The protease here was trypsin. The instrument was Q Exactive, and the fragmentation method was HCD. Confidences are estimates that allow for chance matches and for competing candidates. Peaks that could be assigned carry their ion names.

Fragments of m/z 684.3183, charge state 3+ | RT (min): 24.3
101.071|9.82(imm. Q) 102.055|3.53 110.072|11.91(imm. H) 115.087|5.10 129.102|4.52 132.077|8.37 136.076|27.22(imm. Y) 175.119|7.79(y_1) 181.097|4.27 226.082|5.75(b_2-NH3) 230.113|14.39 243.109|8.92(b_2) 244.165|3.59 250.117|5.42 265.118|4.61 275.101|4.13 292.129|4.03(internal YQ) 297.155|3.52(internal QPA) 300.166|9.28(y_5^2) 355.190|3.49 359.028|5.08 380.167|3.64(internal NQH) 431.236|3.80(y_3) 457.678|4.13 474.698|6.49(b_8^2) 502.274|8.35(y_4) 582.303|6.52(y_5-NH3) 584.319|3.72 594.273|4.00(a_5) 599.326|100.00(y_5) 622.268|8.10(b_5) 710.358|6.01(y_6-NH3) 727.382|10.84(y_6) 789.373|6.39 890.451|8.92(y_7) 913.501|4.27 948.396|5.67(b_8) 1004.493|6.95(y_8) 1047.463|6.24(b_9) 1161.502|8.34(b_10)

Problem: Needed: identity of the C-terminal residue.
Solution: R (arginine).

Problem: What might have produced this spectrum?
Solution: NQNQHPNDVNYQPAQQR
Certainty: 0.99